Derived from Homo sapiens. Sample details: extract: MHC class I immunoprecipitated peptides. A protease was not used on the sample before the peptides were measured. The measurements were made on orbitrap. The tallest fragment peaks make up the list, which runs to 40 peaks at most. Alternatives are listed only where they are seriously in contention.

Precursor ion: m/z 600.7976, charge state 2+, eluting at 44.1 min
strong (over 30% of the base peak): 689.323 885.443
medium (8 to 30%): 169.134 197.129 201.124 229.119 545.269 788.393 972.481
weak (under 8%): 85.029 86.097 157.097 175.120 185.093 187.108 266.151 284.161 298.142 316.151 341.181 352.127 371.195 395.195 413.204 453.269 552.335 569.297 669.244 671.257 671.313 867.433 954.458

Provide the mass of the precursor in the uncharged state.
1199.581 Da, the result of (m/z minus 1.00728) times 2.

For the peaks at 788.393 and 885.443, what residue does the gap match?
The observed gap, 97.050, agrees with the residue mass of proline (P), 97.053.

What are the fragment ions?
- 885.443: y9
- 689.323: y7
- 972.481: y10
- 201.124: a2
- 229.119: b2
- 169.134: PV-CO internal
- 788.393: y8
- 545.269: y5
- 197.129: PV internal
- 284.161: SPV internal
- 954.458: y10-H2O
- 867.433: y9-H2O
- 316.151: b3
- 175.120: y1
- 185.093: SP internal
- 266.151: SPV-H2O internal
- 157.097: SP-CO internal
- 86.097: L/I immonium
- 671.313: y7-H2O
- 298.142: b3-H2O
- 395.195: b4-H2O
- 371.195: SPVS internal
- 187.108: VS internal
- 413.204: b4
- 341.181: PVSG internal

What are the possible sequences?
* DLSPVSGPGTDR: very high, 99%

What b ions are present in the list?
b2, b3 and b4.

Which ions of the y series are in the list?
y1, y5, y7, y8, y9 and y10.